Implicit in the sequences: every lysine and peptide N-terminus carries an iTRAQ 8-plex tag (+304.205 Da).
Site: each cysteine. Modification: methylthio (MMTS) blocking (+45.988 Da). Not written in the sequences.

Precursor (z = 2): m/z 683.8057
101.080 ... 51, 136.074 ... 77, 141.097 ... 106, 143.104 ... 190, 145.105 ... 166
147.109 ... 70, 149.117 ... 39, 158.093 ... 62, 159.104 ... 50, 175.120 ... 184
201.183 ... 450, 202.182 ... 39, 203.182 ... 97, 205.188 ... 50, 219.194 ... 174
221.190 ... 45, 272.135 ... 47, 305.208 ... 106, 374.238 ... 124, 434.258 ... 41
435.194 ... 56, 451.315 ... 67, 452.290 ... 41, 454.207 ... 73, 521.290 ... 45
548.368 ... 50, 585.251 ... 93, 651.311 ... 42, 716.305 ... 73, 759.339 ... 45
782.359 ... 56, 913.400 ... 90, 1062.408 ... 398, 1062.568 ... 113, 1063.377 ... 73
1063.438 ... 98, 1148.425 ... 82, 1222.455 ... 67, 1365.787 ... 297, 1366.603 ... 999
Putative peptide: CMMAQYNR (near certain, 98%)
Molecular formula: C48[13C]7H91N16[15N]O15S4
Calculated mass: 1365.5969 Da
Precursor mass error: -0.0 ppm
Explained intensity: 35%
Cleavages seen: 4 of 7
From protein: Stress-induced-phosphoprotein 1 (STIP1, P31948)
Location: 471-478
Taxon: Homo sapiens
Observed mass: 1365.597 Da
Labelled peaks: 175.12 = y1; 651.31 = y5; 782.36 = y6; 913.40 = y7; 454.21 = b1; 585.25 = b2; 158.09 = y1-17; 272.14 = y2-17; 435.19 = y3-17; 1366.60 = prec; 136.07 = Y immonium

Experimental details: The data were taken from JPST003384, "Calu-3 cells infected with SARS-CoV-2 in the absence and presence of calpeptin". The sample analysed here came from Homo sapiens. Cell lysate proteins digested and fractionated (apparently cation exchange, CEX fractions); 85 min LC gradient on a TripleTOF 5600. Proteins were subjected to digestion with trypsin. Measurements were performed with TripleTOF 5600 as the instrument.